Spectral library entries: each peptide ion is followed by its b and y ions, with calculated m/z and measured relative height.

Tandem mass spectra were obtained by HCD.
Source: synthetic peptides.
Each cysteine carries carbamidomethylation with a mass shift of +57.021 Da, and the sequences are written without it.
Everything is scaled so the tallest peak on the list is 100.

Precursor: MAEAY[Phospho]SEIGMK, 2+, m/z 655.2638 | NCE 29
147.1128 20 y1
203.0849 68 b2
278.1533 6 y2
332.1275 37 b3
335.1747 61 y3
403.1646 11 b4
448.2588 39 y4
489.7037 9 y8²⁺
554.2250 10 y9²⁺
577.3014 10 y5
664.3334 35 y6
907.3631 50 y7
978.4002 100 y8
1107.4427 32 y9
1178.4799 36 y10

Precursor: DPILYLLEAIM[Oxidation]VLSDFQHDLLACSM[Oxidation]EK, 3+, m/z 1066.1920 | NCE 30
147.1128 5 y1
213.0870 27 b2
276.1554 2 y2
326.1711 100 b3
423.1908 4 y3
439.2551 66 b4
510.2228 12 y4
602.3184 55 b5
670.2535 17 y5
715.4025 39 b6
741.2906 27 y6
828.4866 17 b7
848.8689 4 y14²⁺
854.3746 13 y7
905.4109 4 y15²⁺
954.9451 3 y16²⁺
957.5292 7 b8
967.4587 8 y8
1082.4857 10 y9
1085.0049 10 y18²⁺
1120.5234 13 y19²⁺
1185.0447 15 y20²⁺
1219.5446 12 y10
1241.5868 17 y21²⁺
1298.1288 16 y22²⁺
1379.6604 15 y23²⁺
1436.2025 4 y24²⁺
1494.6715 3 y12
1696.7306 8 y14

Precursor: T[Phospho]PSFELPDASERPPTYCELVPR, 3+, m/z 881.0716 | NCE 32
175.1190 2 y1
272.1717 3 y2
279.0740 4 b2
371.2401 1 y3
387.2024 4 y6²⁺
484.3242 3 y4
616.3106 2 y10²⁺
694.3612 5 y11²⁺
802.3985 4 y13²⁺
837.9171 33 y14²⁺
895.4305 7 y15²⁺
943.9569 100 y16²⁺
1000.4990 32 y17²⁺
1065.0203 23 y18²⁺
1134.5612 2 y9
1138.5544 38 y19²⁺
1182.0704 11 y20²⁺
1230.5968 3 y21²⁺
1231.6140 10 y10

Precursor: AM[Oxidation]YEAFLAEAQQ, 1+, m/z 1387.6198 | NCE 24
219.0798 1 b2
275.1350 4 y2
346.1721 3 y3
382.1431 1 b3
475.2147 4 y4
511.1857 7 b4
546.2518 12 y5
582.2228 11 b5
659.3359 27 y6
729.2913 33 b6
806.4043 22 y7
842.3753 79 b7
877.4414 11 y8
913.4124 82 b8
1006.4840 2 y9
1042.4550 100 b9
1113.4921 96 b10
1169.5474 6 y10
1241.5507 47 b11

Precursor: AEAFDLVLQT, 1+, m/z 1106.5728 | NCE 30
201.0870 42 b2
248.1241 16 y2
272.1241 72 b3
361.2082 9 y3
419.1925 8 b4
534.2195 64 b5
647.3035 100 b6
746.3719 63 b7
859.4560 13 b8

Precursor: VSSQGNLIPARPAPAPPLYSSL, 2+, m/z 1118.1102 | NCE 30
187.1077 3 b2
219.1339 3 y2
402.1983 3 b4
459.2198 2 b5
469.2293 2 y4
573.2627 5 b6
679.3661 4 y6
686.3468 20 b7
730.4044 1 b15²⁺
776.4189 58 y7
778.9308 2 b16²⁺
799.4308 17 b8
827.4572 2 b17²⁺
883.9992 3 b18²⁺
896.4836 1 b9
944.5088 6 y9
965.5309 2 b19²⁺
1052.5629 1 b21²⁺
1112.5986 5 y11
1123.6218 6 b11
1220.6746 1 b12
1268.6997 3 y12
1291.7117 8 b13
1339.7368 2 y13
1436.7897 100 y14
1459.8016 22 b15
1549.8737 11 y15
1662.9578 3 y16

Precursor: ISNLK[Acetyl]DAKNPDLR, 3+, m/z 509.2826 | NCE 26
201.1234 8 b2
250.6450 2 y4²⁺
288.2030 22 y2
315.1663 3 b3
407.2325 4 y7²⁺
464.7460 2 y8²⁺
500.2827 7 y4
549.7988 10 y9²⁺
606.3408 10 y10²⁺
614.3256 7 y5
619.8224 2 b11²⁺
663.3622 41 y11²⁺
706.8782 100 y12²⁺
713.3828 2 b6
742.4206 1 y6
813.4577 2 y7
928.4847 3 y8
1098.5902 1 y9